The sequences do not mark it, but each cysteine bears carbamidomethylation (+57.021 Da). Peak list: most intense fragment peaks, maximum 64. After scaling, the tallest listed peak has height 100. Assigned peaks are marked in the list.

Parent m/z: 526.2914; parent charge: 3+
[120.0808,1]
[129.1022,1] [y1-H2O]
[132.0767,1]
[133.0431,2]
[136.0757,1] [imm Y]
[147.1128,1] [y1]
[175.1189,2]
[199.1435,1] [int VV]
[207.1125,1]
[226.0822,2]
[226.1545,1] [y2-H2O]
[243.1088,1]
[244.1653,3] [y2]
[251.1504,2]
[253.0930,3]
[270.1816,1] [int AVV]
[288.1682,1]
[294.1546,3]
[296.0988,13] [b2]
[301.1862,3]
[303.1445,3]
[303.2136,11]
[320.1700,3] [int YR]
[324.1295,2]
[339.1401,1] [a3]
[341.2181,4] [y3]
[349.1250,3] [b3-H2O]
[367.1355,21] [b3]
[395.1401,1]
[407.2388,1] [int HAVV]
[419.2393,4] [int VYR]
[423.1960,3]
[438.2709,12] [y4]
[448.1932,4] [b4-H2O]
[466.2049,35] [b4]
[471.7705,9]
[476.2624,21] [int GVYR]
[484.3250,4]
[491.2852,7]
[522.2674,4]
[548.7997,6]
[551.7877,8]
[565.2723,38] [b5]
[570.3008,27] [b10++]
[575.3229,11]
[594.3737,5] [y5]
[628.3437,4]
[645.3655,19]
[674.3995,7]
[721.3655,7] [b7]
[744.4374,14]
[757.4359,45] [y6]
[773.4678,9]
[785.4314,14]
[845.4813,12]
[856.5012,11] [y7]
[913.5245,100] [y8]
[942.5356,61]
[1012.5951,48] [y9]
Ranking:
  (carb)-DHAVVVGVYRPPPK, 0.85
  another sequence or form, 0.15
Modified residues: carbamylation on the N-terminus | Elemental formula: C72H113N21O19 | Monoisotopic mass: 1575.8522 Da | Precursor error: +0.1 ppm | Explained intensity: 64% | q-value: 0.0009 | Protein match: rRNA 2'-O-methyltransferase fibrillarin (FBL, P22087) | Location: 305-318 | Observed mass: 1575.852 Da

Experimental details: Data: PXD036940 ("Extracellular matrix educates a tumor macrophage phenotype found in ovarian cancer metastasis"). The biological source of the sample is Homo sapiens. Sample details: clinical group: ovarian cancer metastasis; extract: ECM enrichment, urea solubilization, trypsin digest. Digestion was done with trypsin. Run on Q Exactive.